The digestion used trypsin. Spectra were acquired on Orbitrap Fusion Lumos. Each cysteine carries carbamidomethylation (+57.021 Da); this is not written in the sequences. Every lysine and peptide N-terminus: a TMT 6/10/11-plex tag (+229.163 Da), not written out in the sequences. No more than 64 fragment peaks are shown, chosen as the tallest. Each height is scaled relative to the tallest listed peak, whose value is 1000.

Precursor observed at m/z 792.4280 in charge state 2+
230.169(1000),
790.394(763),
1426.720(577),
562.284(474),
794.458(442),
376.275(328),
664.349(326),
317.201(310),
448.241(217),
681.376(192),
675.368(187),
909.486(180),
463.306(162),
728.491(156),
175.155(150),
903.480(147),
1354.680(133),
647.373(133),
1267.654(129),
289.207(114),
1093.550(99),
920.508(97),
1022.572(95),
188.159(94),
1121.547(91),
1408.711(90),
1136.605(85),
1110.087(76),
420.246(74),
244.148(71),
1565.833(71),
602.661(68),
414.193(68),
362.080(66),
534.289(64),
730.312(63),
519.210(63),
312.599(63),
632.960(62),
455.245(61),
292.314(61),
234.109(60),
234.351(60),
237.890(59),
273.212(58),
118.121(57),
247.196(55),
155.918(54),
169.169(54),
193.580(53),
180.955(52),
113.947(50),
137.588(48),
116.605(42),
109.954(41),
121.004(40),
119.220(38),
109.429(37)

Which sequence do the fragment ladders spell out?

Precursor m/z 792.4280, charge 2+, neutral mass 1582.841 Da.

y series, C-terminal residue first, counted from water plus a proton (19.018):
y1 376.275: +357.257 = K(+229.16)
y2 463.306: +87.031 = S
y? 681.376: +218.070 = a gap that fits A + M(+15.99), or M + S (order open)
y? 794.458: +113.082 = L/I
y? 909.486: +115.028 = D
y? 1022.572: +113.086 = L/I
y? 1136.605: +114.033 = N
y? 1267.654: +131.049 = M
From the last y ion up to MH+: 316.19 = S with the terminal +229.16

b ions, from the N-terminus, starting at a proton (1.007):
b1 317.201: +316.194 = S with the terminal +229.16
b2 448.241: +131.040 = M
b3 562.284: +114.043 = N
b4 675.368: +113.084 = L/I
b5 790.394: +115.026 = D
b6 903.480: +113.086 = L/I
b? 1121.547: +218.067 = a gap that fits A + M(+15.99), or M + S (order open)
Remainder from the last b ion to MH+ minus water: 444.29 = a gap that fits K(+229.16) + S (order open)

Together the steps give SMNLDL<218.067>SK, with each open stretch written as its mass. L stands for leucine or isoleucine, which have the same mass.

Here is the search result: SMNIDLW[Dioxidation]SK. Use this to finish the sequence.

218.067 Da is W[Dioxidation], whose residues add up to 218.069.
Its calculated mass is 1582.843 Da, and the precursor gives 1582.841.

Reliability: 90%
Identified fragments: 376.28: y1 | 463.31: y2 | 681.38: y3 | 794.46: y4 | 909.49: y5 | 455.25: y5++ | 1022.57: y6 | 1136.61: y7 | 1267.65: y8 | 317.20: b1 | 448.24: b2 | 562.28: b3 | 675.37: b4 | 790.39: b5 | 903.48: b6 | 1121.55: b7 | 664.35: y3-NH3 | 289.21: a1 | 420.25: a2 | 534.29: a3 | 647.37: a4 | 1093.55: a7 | 230.17: cleaved tag